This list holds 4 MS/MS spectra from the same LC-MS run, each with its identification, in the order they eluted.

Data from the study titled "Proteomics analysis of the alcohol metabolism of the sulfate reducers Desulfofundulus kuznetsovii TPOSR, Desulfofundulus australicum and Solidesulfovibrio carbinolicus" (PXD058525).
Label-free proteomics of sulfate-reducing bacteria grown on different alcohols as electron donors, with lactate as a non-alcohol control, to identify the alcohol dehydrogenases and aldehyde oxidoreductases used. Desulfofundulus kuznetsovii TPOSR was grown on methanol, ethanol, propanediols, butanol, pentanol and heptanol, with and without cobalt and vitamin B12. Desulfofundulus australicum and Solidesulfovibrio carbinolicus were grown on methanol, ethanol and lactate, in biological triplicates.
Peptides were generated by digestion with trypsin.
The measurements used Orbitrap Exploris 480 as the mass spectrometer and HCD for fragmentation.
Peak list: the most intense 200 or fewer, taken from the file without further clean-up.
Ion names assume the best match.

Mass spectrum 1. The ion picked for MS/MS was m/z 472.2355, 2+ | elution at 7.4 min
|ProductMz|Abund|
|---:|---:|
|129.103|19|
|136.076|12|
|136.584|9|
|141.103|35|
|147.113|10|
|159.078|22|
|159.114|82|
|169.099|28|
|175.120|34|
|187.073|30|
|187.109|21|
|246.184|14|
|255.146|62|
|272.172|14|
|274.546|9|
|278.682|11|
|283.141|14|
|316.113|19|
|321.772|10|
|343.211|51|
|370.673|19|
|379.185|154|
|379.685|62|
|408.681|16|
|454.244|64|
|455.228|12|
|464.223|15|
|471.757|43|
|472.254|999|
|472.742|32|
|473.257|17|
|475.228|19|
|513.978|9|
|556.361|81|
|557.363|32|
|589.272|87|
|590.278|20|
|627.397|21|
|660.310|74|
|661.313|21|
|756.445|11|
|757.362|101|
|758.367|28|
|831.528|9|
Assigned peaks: 175.120 is y(1) +R | 475.228 is y(4) +AND | 589.272 is y(5) +N | 660.310 is y(6) +A | 757.362 is y(7) +P | 379.185 is y(7)^2 | 187.109 is b(2) +SV | 370.673 is y(7)-17^2 | 169.099 is b(2)-18 | 159.114 is a(2) | 283.141 is int. PAN | 379.685 is y(7)^2+i | 590.278 is y(5)+i | 661.313 is y(6)+i | 758.367 is y(7)+i
Sequence: SVPANANDR
Probability correct: 0.99
Modifications: none; Formula: C37H62N14O15; Monoisotopic mass: 942.4519 Da; Observed mass: 942.456 Da

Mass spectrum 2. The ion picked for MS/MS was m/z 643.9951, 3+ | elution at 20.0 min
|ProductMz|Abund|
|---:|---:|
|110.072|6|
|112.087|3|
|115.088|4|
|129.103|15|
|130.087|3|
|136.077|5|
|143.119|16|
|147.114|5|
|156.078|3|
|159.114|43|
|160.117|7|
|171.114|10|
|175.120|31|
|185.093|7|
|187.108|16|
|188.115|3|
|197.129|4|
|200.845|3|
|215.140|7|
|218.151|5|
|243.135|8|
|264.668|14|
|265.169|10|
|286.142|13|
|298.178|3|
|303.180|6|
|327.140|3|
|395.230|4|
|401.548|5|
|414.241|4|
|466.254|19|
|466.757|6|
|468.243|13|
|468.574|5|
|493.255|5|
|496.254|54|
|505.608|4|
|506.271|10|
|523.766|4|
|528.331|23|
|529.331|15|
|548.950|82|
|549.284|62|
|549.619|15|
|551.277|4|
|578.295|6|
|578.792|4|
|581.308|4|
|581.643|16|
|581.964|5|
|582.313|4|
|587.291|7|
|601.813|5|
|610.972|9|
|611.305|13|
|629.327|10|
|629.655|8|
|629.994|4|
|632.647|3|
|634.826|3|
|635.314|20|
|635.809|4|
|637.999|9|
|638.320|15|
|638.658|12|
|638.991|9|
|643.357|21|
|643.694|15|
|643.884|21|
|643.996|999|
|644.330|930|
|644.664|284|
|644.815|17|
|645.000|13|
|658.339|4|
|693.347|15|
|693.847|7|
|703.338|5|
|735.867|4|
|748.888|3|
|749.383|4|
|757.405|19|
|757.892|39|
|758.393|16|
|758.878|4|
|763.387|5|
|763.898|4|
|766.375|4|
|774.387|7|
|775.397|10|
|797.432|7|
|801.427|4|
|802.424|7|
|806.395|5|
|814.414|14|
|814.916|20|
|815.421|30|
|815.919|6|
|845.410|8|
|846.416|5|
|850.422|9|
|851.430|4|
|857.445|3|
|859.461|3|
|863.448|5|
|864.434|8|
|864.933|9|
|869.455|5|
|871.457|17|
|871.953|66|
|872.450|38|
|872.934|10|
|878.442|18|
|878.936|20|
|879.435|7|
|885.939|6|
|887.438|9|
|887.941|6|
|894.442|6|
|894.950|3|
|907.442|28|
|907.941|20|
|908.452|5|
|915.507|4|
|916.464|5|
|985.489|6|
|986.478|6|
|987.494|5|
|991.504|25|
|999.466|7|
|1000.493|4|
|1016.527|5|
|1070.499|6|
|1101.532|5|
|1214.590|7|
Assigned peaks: 175.120 is y(1) +R | 775.397 is y(6) | 466.254 is y(7)^2 +R | 523.766 is y(8)^2 +D | 601.813 is y(9)^2 +R | 766.375 is y(12)^2 +EAE | 548.950 is y(13)^3 +L | 587.291 is y(14)^3 +D | 610.972 is y(15)^3 +A | 171.114 is b(2) +VA | 286.142 is b(3) +D | 999.466 is b(9) | 578.295 is b(10)^2 +R | 634.826 is b(11)^2 +L | 763.387 is b(13)^2 +QE | 878.442 is b(15)^2 +TE | 693.347 is y(11)-17^2 | 814.414 is y(13)-17^2 | 907.442 is y(15)-17^2 | 143.119 is a(2) | 637.999 is precursor-18^3 | 638.320 is precursor-17^3 | 643.996 is precursor^3 | 112.087 is immonium R-17 | 466.757 is y(7)^2+i | 549.284 is y(13)^3+i | 549.619 is y(13)^3+2i | 578.792 is b(10)^2+i | 611.305 is y(15)^3+i | 638.658 is precursor-17^3+i | 638.991 is precursor-17^3+2i | 644.330 is precursor^3+i | 644.664 is precursor^3+2i | 645.000 is precursor^3+3i | 693.847 is y(11)-17^2+i | 814.916 is y(13)-17^2+i | 815.421 is y(13)-17^2+2i | 815.919 is y(13)-17^2+3i | 907.941 is y(15)-17^2+i
Sequence: VADLEAERDRLQETER
Probability correct: 0.99
Modifications: none; Formula: C78H132N26O31; Monoisotopic mass: 1928.9552 Da; Observed mass: 1928.963 Da

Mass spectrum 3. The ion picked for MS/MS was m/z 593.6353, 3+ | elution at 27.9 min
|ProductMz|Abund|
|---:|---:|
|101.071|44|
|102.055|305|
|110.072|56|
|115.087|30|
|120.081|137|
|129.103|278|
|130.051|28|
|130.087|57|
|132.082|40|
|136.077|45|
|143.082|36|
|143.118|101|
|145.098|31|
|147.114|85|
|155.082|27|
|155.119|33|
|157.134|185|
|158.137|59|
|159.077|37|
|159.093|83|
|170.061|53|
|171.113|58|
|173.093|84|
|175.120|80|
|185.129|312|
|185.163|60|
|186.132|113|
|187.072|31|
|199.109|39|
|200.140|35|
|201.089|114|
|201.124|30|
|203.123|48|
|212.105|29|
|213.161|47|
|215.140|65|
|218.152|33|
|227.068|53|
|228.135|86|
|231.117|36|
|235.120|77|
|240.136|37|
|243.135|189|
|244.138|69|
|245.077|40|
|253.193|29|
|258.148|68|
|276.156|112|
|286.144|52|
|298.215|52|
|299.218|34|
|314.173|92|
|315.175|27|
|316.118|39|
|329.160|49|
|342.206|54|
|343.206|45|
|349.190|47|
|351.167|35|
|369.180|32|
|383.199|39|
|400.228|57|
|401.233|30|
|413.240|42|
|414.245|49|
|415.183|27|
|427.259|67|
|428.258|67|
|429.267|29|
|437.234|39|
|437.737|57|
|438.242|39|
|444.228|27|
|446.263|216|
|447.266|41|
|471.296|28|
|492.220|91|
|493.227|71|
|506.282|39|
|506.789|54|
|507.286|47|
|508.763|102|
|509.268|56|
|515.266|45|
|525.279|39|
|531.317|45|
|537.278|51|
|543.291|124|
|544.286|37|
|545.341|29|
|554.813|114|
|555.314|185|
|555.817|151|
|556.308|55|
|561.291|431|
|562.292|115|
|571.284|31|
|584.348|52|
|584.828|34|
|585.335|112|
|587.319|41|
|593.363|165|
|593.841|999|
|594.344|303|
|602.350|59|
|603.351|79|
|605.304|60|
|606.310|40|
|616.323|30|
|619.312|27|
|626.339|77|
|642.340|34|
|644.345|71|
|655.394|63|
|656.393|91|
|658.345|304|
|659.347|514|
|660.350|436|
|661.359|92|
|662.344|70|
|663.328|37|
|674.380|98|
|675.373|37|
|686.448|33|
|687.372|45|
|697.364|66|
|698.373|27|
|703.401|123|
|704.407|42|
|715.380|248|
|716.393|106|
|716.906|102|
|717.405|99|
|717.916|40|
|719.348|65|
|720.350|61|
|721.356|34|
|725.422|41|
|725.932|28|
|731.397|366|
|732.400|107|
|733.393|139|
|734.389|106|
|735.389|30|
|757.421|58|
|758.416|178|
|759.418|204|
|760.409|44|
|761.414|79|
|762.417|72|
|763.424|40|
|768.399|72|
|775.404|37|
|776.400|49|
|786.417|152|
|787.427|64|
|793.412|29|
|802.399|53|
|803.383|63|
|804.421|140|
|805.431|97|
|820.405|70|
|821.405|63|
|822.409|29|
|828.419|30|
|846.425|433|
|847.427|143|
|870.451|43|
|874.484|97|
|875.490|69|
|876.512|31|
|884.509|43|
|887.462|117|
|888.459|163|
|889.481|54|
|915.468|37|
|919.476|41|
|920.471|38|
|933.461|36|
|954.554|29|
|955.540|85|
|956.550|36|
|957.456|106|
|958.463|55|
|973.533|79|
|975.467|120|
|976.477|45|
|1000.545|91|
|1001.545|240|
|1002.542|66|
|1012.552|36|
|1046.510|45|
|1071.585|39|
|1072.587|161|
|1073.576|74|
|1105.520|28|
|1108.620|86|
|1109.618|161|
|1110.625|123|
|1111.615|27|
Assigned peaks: 147.114 is y(1) +K | 276.156 is y(2) +E | 446.263 is y(4) +GL | 561.291 is y(5) +D | 674.380 is y(6) +L | 731.397 is y(7) +G | 846.425 is y(8) +D | 975.467 is y(9) +E | 1046.510 is y(10) +A | 187.072 is b(2) +EG | 733.393 is b(7) | 1105.520 is b(11) | 129.103 is y(1)-18 | 130.087 is y(1)-17 | 258.148 is y(2)-18 | 828.419 is y(8)-18 | 957.456 is y(9)-18 | 444.228 is b(4)-18 | 543.291 is b(5)-18 | 644.345 is b(6)-18 | 715.380 is b(7)-18 | 786.417 is b(8)-18 | 915.468 is b(9)-18 | 102.055 is a(1) | 159.077 is a(2) | 316.118 is int. AED | 415.183 is int. EDGL | 120.081 is immonium F | 447.266 is y(4)+i | 562.292 is y(5)+i | 732.400 is y(7)+i | 787.427 is b(8)-18+i | 847.427 is y(8)+i | 958.463 is y(9)-18+i | 976.477 is y(9)+i
Sequence: EGFKVTAAEDGLDGLEK
Probability correct: 0.99
Modifications: none; Formula: C77H123N19O29; Monoisotopic mass: 1777.8734 Da; Observed mass: 1777.884 Da

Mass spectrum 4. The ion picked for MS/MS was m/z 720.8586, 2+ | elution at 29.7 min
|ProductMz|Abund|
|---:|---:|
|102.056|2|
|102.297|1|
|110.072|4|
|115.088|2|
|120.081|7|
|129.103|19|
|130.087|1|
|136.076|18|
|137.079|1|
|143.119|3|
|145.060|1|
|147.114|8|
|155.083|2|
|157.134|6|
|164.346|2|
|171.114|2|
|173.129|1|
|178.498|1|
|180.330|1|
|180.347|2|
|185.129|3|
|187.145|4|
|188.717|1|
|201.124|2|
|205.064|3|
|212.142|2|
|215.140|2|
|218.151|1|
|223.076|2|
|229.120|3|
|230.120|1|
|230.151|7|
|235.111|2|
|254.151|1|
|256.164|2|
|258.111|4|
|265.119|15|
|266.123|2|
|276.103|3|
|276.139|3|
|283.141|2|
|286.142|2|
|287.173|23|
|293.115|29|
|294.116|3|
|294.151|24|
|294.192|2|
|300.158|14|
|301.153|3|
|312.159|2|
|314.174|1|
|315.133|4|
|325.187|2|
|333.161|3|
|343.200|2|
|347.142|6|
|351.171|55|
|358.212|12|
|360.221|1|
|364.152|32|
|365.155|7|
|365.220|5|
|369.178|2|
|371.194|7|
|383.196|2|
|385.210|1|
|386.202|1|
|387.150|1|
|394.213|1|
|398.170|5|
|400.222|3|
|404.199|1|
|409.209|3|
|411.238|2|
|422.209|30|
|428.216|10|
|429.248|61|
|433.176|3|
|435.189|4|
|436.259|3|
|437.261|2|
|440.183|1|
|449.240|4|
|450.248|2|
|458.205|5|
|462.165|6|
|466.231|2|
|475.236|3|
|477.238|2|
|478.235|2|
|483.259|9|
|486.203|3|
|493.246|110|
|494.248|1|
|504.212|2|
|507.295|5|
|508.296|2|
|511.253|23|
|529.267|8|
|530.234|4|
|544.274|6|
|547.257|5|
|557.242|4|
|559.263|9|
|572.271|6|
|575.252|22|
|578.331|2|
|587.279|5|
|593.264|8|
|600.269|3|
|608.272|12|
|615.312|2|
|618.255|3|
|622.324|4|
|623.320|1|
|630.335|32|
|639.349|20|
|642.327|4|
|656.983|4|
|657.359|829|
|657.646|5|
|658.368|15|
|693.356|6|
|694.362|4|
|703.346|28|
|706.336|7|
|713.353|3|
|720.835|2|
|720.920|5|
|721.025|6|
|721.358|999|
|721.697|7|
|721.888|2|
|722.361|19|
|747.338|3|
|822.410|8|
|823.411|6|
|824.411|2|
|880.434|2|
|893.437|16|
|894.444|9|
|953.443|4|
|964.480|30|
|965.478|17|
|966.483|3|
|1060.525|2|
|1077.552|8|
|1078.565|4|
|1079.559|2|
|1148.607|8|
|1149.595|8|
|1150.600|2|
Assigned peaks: 147.114 is y(1) +K | 218.151 is y(2) +A | 365.220 is y(3) +F | 436.259 is y(4) +A | 507.295 is y(5) +A | 622.324 is y(6) +D | 693.356 is y(7) +A | 822.410 is y(8) +E | 893.437 is y(9) +A | 964.480 is y(10) +A | 1148.607 is y(12) +AI | 293.115 is b(2) +YE | 364.152 is b(3) +A | 477.238 is b(4) +I | 129.103 is y(1)-18 | 130.087 is y(1)-17 | 201.124 is y(2)-17 | 265.119 is a(2) | 449.240 is a(4) | 102.056 is immonium E | 120.081 is immonium F | 136.076 is immonium Y | 137.079 is immonium Y+i | 266.123 is a(2)+i | 294.116 is b(2)+i | 365.155 is b(3)+i | 437.261 is y(4)+i | 508.296 is y(5)+i | 694.362 is y(7)+i | 823.411 is y(8)+i | 824.411 is y(8)+2i | 894.444 is y(9)+i | 965.478 is y(10)+i | 966.483 is y(10)+2i
Sequence: YEAIAAEADAAFAK
Probability correct: 0.90
Modifications: none; Formula: C65H97N15O22; Monoisotopic mass: 1439.6933 Da; Observed mass: 1439.703 Da